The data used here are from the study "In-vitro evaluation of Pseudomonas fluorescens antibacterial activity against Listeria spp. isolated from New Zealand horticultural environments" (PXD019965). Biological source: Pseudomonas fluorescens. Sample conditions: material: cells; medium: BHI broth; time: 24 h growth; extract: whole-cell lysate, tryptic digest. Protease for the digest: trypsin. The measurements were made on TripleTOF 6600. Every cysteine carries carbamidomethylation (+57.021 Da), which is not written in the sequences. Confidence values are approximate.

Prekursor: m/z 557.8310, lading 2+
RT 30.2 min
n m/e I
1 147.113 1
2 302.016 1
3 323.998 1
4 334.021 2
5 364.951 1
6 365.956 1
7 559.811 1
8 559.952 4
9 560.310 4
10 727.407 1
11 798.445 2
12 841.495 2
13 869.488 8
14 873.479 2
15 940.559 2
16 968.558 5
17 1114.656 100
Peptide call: TLVRQEAAVK (90%)
Mods: none; Molecular formula: C48H87N15O15; Calculated monoisotopic mass: 1113.6506 Da; Cleavages seen: 4 of 9; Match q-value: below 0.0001; Observed mass: 1113.647 Da
What each peak is: 147.113 -> y(1), 727.407 -> b(6), 798.445 -> b(7), 869.488 -> b(8), 940.559 -> a(9), 968.558 -> b(9), 1114.656 -> p